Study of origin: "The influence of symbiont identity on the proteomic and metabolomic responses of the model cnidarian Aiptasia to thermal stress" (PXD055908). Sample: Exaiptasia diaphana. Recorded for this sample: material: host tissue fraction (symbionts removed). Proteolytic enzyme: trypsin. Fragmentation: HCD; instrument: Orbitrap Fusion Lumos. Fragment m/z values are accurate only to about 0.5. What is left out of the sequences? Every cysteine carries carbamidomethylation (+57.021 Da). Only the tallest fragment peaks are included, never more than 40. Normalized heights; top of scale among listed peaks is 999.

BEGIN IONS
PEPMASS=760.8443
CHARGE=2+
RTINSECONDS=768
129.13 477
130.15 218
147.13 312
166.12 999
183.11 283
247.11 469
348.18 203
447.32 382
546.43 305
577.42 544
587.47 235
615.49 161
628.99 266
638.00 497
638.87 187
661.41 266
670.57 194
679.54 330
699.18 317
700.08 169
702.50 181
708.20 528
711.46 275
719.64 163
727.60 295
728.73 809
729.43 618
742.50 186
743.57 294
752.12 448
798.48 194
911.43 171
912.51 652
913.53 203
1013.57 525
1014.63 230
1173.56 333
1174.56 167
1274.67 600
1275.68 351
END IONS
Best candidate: VM(ox)TCTGGHDVSNVK
Match confidence: 99%
Modified residues: oxidation on M2; Formula: C60H101N19O23S2; Theoretical neutral mass: 1519.6759 Da; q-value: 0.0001; Protein's organism: Exaiptasia diaphana; Order not fixed by the main ion series: S11-V13
Fragment matches: 147.13 = y1; 447.32 = y4; 546.43 = y5; 661.41 = y6; 798.48 = y7; 912.51 = y9; 1013.57 = y10; 1173.56 = y11; 587.47 = y11++; 1274.67 = y12; 638.00 = y12++; 711.46 = y13++; 247.11 = b2; 348.18 = b3; 129.13 = y1-H2O; 628.99 = y12-H2O++; 702.50 = y13-H2O++; 752.12 = prec-H2O++; 913.53 = y9 isotope; 1014.63 = y10 isotope; 1174.56 = y11 isotope; 1275.68 = y12 isotope